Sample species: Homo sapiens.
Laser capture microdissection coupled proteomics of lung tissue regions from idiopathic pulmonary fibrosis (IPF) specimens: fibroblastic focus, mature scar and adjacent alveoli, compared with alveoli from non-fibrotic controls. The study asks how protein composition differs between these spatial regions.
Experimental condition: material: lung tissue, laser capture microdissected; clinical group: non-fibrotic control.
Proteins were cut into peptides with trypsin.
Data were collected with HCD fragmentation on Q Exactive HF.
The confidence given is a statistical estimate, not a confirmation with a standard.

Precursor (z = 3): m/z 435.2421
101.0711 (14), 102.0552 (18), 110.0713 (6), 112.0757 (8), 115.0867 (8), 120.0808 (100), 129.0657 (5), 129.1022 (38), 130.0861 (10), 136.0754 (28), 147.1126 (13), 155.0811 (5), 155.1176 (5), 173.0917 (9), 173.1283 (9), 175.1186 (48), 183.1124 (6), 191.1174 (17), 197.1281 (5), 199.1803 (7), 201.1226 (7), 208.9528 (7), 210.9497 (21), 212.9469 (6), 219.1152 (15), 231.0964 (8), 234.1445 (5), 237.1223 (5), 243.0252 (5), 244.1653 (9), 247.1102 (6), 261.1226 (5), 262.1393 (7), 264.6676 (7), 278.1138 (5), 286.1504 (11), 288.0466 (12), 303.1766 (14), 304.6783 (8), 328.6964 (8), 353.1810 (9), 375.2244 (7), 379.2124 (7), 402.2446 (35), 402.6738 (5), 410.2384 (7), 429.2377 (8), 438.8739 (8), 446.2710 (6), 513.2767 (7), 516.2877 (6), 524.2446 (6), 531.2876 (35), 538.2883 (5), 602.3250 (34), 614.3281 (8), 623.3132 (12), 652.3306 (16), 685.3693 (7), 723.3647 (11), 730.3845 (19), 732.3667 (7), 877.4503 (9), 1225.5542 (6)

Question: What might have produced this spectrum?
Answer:
1. QGKLFGAAEVQR 99%

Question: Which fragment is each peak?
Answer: a1+ (101.0711); immonium E (102.0552); immonium F (120.0808); GA internal (129.0657); y1+ (175.1186); y2-NH3+ (286.1504); y2+ (303.1766); y3+ (402.2446); b4-NH3+ (410.2384); p-H2O+++ (429.2377); y4-H2O+ (513.2767); y4+ (531.2876); y5+ (602.3250); b6-NH3+ (614.3281); b7-NH3+ (685.3693); y7+ (730.3845); y8+ (877.4503)